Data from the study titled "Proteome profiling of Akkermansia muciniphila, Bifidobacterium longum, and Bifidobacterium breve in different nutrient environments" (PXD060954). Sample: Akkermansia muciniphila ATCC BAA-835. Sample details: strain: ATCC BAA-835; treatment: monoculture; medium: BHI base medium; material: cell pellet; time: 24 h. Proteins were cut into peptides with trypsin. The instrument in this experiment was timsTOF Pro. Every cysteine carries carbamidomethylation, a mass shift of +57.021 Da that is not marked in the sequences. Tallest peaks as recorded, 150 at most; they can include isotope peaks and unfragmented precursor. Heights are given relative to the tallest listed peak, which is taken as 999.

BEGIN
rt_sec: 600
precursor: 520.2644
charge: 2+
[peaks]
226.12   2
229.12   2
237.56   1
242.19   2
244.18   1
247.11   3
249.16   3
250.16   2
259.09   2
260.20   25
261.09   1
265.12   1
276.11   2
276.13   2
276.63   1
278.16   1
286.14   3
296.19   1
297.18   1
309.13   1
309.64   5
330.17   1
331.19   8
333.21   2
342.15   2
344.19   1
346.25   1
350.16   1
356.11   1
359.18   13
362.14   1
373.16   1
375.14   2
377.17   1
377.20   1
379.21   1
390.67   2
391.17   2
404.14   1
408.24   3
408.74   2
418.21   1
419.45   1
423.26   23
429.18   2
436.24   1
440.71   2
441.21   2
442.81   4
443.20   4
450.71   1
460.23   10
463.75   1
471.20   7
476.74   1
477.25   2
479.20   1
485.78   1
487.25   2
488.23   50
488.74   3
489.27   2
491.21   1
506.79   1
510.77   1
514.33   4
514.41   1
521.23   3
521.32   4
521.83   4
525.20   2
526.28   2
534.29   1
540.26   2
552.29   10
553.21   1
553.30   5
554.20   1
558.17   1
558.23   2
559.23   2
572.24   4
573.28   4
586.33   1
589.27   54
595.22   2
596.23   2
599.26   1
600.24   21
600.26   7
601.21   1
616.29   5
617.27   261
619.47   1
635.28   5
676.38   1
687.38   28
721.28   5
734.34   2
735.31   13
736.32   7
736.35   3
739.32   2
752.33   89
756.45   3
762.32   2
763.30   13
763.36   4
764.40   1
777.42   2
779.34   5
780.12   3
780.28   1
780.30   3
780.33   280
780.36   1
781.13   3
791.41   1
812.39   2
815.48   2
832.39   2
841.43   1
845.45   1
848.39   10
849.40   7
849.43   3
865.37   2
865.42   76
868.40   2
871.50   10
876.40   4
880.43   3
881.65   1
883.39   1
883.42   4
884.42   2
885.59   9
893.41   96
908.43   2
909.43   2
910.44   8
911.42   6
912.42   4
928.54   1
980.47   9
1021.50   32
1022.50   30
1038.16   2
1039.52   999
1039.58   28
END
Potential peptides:
1. RAMEEYIK - 99%
PTMs: none; Matched intensity: 83%; Source protein: Uncharacterized protein (Amuc_1656, B2UM31); Protein positions: 87-94; Neutral mass: 1038.514 Da
Peak annotations: y2-H2O (242.19) | internal EE (259.09) | y2 (260.20) | a3 (331.19) | b3-NH3 (342.15) | b3 (359.18) | b6++ (390.67) | b6++ 13C (391.17) | y3 (423.26) | a4 (460.23) | b4-NH3 (471.20) | b4 (488.23) | y4-H2O (534.29) | y4 (552.29) | y4 13C (553.30) | a5 (589.27) | b5-H2O (599.26) | b5-NH3 (600.24) | b5 (617.27) | a6 (752.33) | b6-H2O (762.32) | b6-NH3 (763.30) | b6 (780.33) | y6 (812.39) | a7 (865.42) | b7-NH3 (876.40) | y7 (883.42) | y7 13C (884.42) | b7 (893.41) | prec (1039.52)